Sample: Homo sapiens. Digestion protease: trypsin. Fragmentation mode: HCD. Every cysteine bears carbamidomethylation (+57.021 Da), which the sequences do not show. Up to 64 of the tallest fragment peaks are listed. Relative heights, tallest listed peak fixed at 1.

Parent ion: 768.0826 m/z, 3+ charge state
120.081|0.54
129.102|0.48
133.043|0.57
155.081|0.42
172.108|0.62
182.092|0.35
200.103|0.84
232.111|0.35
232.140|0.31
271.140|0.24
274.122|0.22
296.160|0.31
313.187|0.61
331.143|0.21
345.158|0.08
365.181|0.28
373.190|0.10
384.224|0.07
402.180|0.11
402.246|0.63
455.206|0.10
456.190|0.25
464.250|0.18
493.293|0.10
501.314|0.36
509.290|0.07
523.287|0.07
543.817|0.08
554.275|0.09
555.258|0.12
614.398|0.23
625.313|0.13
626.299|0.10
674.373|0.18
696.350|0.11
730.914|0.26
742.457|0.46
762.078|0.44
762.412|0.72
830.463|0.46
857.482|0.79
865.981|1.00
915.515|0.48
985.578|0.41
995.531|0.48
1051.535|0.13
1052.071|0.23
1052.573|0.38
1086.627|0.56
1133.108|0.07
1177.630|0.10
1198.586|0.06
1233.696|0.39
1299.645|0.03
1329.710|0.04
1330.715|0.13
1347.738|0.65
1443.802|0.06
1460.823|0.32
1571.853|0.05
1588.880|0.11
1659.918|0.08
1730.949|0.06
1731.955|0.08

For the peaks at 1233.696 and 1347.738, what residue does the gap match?
A difference of 114.042 is observed; it matches asparagine (N), residue mass 114.043.

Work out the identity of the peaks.
232.140	y2
402.246	y4
501.314	y5
614.398	y6
742.457	y7
857.482	y8
985.578	y9
493.293	y9^2
1086.627	y10
543.817	y10^2
1233.696	y11
1347.738	y12
674.373	y12^2
1460.823	y13
730.914	y13^2
1588.880	y14
1659.918	y15
830.463	y15^2
1730.949	y16
865.981	y16^2
915.515	y17^2
995.531	y18^2
1052.071	y19^2
200.103	b2
313.187	b3
1330.715	y12-17
1443.802	y13-17
1571.853	y14-17
182.092	b2-18
296.160	b3-17
455.206	b4-18
456.190	b4-17
554.275	b5-18
555.258	b5-17
625.313	b6-18
626.299	b6-17
696.350	b7-18
1051.535	b10-18
1299.645	b12-18
172.108	a2
762.078	p-18^3
762.412	p-17^3
271.140	AAQ internal
274.122	LC internal
331.143	CVA internal
345.158	ALC internal
373.190	LCV internal
384.224	AAQL internal
402.180	CVAA internal
120.081	immonium F
133.043	immonium C(cam)
1052.573	y19^2 iso1
1731.955	y16 iso1

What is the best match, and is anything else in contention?
1. QALCVAAQLNFTKDQLVGLGR	99%

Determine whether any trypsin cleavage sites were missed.
Yes, 1; the enzyme did not cut after K13.

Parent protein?
Elongator complex protein 1 (ELP1, O95163), residues 1030 to 1050.